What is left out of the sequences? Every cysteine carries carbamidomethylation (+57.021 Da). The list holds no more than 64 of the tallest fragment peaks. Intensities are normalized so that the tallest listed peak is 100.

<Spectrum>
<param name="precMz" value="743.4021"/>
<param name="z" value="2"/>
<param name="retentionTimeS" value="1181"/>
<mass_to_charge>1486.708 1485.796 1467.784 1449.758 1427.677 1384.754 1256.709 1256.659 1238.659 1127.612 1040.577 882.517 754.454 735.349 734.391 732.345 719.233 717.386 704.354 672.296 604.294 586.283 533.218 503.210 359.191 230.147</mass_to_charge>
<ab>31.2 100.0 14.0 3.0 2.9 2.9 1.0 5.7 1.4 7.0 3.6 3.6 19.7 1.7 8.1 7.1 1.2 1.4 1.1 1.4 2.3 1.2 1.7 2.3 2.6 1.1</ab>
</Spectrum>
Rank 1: TKESGTQPQLQIR
Confidence: 0.99
Mods: none
Molecular formula: C62H108N20O22
Monoisotopic mass: 1484.7947 Da
Matched intensity: 73%
Bond coverage: 6 of 12
Residues the ladder does not order: G5-T6, P8-R13
Identified fragments: 230.147: b2, 359.191: b3, 586.283: b6-H2O, 604.294: b6, 704.354: a7, 732.345: b7, 734.391: precursor-H2O²⁺, 754.454: y6, 882.517: y7, 1040.577: y9, 1127.612: y10, 1238.659: y11-H2O, 1256.659: y11, 1384.754: y12, 1485.796: precursor

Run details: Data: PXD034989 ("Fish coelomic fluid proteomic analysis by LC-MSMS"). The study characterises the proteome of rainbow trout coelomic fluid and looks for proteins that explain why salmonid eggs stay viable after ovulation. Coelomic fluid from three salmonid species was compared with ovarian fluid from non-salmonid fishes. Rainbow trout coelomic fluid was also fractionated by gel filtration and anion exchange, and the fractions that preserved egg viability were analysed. Protease for the digest: trypsin. The instrument was timsTOF Pro.